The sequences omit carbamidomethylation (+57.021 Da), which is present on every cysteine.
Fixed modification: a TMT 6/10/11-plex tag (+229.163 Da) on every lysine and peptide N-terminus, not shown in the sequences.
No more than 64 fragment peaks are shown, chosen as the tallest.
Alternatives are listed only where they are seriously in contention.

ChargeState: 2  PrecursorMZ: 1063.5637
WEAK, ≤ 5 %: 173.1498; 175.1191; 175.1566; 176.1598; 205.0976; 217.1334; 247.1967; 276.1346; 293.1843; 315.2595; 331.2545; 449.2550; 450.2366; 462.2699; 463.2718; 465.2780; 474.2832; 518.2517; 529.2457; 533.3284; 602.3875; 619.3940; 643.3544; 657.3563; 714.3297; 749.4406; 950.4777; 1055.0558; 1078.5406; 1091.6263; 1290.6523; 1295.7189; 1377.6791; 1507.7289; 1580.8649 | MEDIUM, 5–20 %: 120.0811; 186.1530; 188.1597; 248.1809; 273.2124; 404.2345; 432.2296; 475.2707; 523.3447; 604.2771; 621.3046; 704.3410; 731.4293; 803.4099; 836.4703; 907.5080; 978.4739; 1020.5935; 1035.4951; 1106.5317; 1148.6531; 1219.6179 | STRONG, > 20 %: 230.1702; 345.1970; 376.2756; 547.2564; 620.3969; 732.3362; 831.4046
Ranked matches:
- DSDGQVFGALASEPFK, probability 99%
PTMs: only the fixed ones
Error: +1.5 ppm
Intensity explained: 84%
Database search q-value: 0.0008
Neutral mass: 2125.113 Da
Ions assigned:
- y1, 376.28
- y2, 523.34
- y3, 620.40
- y4, 749.44
- y5, 836.47
- y6, 907.51
- y7, 1020.59
- y8, 1091.63
- y9, 1148.65
- y10, 1295.72
- b1, 345.20
- b2, 432.23
- b3, 547.26
- b4, 604.28
- b5, 732.34
- b6, 831.40
- b7, 978.47
- b8, 1035.50
- b9, 1106.53
- b10, 1219.62
- b11, 1290.65
- b12, 1377.68
- y3-H2O, 602.39
- y4-H2O, 731.43
- b3-H2O, 529.25
- b5-H2O, 714.33
- a2, 404.23
- a5, 704.34
- a6, 803.41
- a7, 950.48
- a9, 1078.54
- precursor-NH3++, 1055.06
- internal-FG, 205.10
- internal-FGA, 276.13
- imm(F), 120.08
- intact tag, 230.17

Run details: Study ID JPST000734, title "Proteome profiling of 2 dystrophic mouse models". The sample analysed here came from Mus musculus. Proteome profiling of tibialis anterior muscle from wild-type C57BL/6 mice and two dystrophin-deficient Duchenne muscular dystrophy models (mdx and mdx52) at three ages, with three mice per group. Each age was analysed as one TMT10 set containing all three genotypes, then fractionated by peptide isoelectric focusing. Experimental condition: strain: C57BL/6 background; material: tibialis anterior muscle; health: mixed: healthy and Duchenne muscular dystrophy models; time: 80 weeks of age; multiplexed genotypes: wild type, mdx, mdx52 (3 mice each); fraction: IEF fraction 16. Proteins were cut into peptides with trypsin. Spectra from Q Exactive, fragmentation method HCD.